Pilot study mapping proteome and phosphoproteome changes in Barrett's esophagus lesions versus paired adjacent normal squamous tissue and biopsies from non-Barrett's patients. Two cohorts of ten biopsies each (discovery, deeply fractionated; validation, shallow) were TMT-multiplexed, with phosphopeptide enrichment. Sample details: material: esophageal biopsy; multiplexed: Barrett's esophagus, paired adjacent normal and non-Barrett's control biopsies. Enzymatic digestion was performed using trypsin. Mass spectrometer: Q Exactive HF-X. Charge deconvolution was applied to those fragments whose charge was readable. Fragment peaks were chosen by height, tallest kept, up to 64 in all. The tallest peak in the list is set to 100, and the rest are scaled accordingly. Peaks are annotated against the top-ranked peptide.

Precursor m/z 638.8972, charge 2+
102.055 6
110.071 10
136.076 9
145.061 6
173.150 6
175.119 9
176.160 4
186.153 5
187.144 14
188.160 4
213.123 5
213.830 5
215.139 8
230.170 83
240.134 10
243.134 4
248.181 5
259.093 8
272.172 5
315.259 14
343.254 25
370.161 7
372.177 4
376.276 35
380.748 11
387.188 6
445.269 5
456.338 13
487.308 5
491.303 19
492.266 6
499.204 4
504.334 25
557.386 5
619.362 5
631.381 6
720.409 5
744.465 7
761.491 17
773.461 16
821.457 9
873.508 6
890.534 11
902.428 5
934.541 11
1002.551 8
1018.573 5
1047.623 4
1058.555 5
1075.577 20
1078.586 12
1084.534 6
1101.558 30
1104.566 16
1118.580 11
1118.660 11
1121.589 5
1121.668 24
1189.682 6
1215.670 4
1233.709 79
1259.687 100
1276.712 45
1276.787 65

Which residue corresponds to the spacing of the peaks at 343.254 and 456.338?
Gap: 113.084 | Match: leucine or isoleucine (L/I) | Residue mass: 113.084

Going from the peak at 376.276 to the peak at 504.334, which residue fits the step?
The spacing comes out at 128.058. That corresponds to glutamine (Q), residue mass 128.059.

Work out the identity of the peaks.
376.276 is y1+ +K[TMT6plex] | 504.334 is y2+ +Q | 619.362 is y3+ +D | 720.409 is y4+ +T | 821.457 is y5+ +T | 934.541 is y6+ +L | 343.254 is b1+ +[TMT6plex]-L | 456.338 is b2+ +L | 557.386 is b3+ +T | 773.461 is b5+ +TD | 487.308 is y2-NH3+ | 315.259 is a1+ | 1276.787 is prec+ | 230.170 is intact tag

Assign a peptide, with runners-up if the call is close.
[TMT6plex]-LLTTDQK[TMT6plex] [confident]